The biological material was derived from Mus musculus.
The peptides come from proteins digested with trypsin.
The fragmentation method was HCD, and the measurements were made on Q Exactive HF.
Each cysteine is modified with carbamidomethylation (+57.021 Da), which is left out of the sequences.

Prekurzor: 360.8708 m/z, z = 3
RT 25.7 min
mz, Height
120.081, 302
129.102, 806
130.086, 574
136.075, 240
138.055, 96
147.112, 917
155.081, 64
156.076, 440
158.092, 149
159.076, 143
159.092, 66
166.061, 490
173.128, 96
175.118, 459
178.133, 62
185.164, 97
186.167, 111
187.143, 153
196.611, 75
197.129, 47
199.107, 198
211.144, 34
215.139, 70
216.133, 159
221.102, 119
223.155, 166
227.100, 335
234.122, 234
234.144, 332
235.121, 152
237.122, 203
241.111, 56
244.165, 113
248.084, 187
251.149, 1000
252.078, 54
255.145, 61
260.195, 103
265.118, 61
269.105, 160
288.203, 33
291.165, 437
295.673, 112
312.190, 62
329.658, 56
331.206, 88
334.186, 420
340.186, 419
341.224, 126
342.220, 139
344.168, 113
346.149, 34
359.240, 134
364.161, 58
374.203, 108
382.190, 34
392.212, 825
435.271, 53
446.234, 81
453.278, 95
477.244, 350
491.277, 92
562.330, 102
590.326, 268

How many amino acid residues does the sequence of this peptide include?
Residue count: 10.

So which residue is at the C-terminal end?
Lysine [K].

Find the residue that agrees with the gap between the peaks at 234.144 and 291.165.
The step is 57.021; glycine (G) has residue mass 57.021 and matches it.

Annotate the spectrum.
147.11 (y1 +K), 234.14 (y2 +S), 291.17 (y3 +G), 392.21 (y4 +T), 196.61 (y4²⁺), 491.28 (y5 +V), 251.15 (b2 +IH), 477.24 (b4 +PE), 590.33 (b5 +L), 129.10 (y1-H2O), 130.09 (y1-NH3), 216.13 (y2-H2O), 374.20 (y4-H2O), 223.16 (a2), 562.33 (a5), 159.08 (int(TG)), 199.11 (int(PE-CO)), 227.10 (int(PE)), 340.19 (int(PEL)), 346.15 (int(HPE-H2O)), 364.16 (int(HPE))

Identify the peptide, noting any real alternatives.
IHPELVTGSK, 99%

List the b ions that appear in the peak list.
b2, b4 and b5.

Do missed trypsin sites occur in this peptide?
It has none.

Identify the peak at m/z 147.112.
m/z 147.112 is y1: the last residue (K), charge 1+.